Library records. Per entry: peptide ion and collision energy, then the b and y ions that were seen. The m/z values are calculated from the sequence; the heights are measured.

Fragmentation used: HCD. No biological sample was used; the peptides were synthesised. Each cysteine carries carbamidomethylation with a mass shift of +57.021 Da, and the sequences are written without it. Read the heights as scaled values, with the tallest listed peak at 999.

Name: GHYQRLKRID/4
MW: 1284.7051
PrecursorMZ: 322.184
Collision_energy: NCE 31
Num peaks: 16
134.0448 350 y1+
195.0876 999 b2+
247.1288 40 y2+
321.6590 160 b5++
322.7081 40 y5++
347.2018 210 b8+++
358.1510 120 b3+
364.5489 260 y8+++
400.7587 160 y6++
403.2299 330 y3+
410.2352 270 y9+++
464.7880 859 y7++
520.2991 70 b8++
531.3250 140 y4+
546.3196 280 y8++
644.4090 70 y5+

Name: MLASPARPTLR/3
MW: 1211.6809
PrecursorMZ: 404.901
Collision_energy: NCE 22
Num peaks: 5
245.1318 70 b2+
405.7509 40 y7++
449.2669 90 y8++
484.7854 999 y9++
541.3275 420 y10++

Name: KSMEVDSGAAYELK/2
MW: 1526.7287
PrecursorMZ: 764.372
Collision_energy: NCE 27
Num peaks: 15
147.1128 400 y1+
260.1969 799 y2+
476.2173 200 b4+
552.3028 200 y4+
575.2858 400 b5+
690.3127 400 b6+
838.4305 599 y8+
953.4575 799 y9+
976.4404 400 b10+
1052.5259 599 y10+
1181.5685 400 y11+
1268.5464 799 b12+
1312.6089 400 y12+
1381.6304 400 b13+
1399.6410 999 y13+

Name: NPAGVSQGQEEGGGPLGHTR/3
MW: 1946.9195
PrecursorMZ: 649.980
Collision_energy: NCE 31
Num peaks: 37
175.1190 140 y1+
212.1030 490 b2+
235.6271 60 y4++
276.1666 180 y2+
283.1401 220 b3+
340.1616 220 b4+
340.6956 290 y6++
369.2063 120 y7++
397.7170 130 y8++
413.2256 170 y3+
426.2278 260 y9++
439.2299 260 b5+
470.2470 529 y4+
490.7491 80 y10++
526.2620 60 b6+
555.2703 110 y11++
583.3311 90 y5+
619.2996 60 y12++
647.8104 410 y13++
654.3206 70 b7+
680.3839 490 y6+
711.3420 70 b8+
711.8397 150 y14++
737.4053 200 y7+
755.3557 659 y15++
794.4268 290 y8+
804.8899 120 y16++
833.4006 569 y17++
839.4006 80 b9+
851.4482 999 y9+
868.9192 280 y18++
968.4432 90 b10+
980.4908 519 y10+
1097.4858 30 b11+
1109.5334 340 y11+
1237.5920 50 y12+
1294.6134 150 y13+